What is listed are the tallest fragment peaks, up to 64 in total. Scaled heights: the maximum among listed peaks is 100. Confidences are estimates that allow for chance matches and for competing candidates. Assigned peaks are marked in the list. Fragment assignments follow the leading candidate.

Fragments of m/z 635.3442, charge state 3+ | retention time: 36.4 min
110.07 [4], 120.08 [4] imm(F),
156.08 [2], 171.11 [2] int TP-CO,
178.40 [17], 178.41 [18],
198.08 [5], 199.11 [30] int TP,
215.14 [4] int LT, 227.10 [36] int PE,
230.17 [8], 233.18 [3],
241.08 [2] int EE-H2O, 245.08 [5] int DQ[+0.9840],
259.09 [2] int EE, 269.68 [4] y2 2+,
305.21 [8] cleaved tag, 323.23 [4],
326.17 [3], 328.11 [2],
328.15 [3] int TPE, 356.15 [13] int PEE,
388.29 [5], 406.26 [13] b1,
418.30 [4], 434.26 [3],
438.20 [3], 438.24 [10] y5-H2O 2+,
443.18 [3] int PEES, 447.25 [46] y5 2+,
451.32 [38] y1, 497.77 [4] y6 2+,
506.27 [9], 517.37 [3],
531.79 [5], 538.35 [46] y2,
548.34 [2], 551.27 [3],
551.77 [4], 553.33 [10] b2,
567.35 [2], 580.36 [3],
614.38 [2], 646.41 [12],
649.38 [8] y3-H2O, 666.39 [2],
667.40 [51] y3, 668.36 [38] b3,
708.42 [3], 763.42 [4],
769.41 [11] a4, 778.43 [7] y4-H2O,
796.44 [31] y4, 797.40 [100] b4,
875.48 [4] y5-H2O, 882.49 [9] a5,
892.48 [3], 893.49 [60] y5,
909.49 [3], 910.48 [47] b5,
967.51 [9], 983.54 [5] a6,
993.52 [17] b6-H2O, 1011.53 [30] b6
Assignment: [+304.2071]-TFDQ[+0.9840]LTPEESK[+304.2071] (99%)
PTMs: a TMTpro tag on the N-terminus, deamidation on Q4 and a TMTpro tag on K11 | Chemical formula: C72[13C]14H136N14[15N]4O29 | Calculated mass: 1903.0072 Da | Mass error: +1.9 ppm | Bond coverage: 10 of 10 | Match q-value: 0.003 | Protein match: Calumenin (CALU, O43852) | Precursor neutral mass: 1903.011 Da

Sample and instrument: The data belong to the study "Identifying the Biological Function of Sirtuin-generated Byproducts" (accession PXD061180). Source species: Homo sapiens. Sample conditions: strain: HCT116; material: cell lysate; extract: soluble fraction after 48-58 °C heat gradient; multiplexed treatments: water control, O-acetyl-ADP-ribose, ADP-ribose, nicotinamide, NAD, AMP (1 mM each). Protease for the digest: trypsin. Mass spectrometer: Orbitrap Fusion Lumos. Fragmentation method: HCD.